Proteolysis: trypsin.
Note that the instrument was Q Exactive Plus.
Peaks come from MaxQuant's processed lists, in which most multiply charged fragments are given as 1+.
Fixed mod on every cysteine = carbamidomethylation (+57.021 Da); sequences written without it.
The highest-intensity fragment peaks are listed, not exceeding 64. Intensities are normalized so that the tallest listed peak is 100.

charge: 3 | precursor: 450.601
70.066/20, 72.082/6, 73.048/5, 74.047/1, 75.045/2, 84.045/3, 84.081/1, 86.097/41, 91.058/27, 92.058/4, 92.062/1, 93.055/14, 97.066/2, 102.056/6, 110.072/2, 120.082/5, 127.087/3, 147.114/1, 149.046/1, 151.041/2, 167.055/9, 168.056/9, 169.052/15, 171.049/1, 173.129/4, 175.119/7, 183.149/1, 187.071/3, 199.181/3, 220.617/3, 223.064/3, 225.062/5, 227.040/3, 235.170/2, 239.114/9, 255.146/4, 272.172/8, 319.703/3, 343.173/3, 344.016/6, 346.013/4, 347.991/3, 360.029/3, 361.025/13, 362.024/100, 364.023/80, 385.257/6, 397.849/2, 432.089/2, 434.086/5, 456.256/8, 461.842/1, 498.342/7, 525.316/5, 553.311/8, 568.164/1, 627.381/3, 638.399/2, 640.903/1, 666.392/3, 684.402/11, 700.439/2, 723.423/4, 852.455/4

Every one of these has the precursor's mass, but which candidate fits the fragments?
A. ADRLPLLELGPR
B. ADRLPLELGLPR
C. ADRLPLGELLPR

Choose C, ADRLPLGELLPR.

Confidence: very strong, 99%
Explained peaks:
70.066  immonium P
84.045  immonium E-H2O
86.097  immonium L/I
102.056  immonium E
175.119  y_1
187.071  b_2
255.146  y_2-NH3
272.172  y_2
343.173  b_3
385.257  y_3
456.256  b_4
498.342  y_4
525.316  a_5
553.311  b_5
627.381  y_5
638.399  a_6
666.392  b_6
684.402  y_6
723.423  b_7
852.455  b_8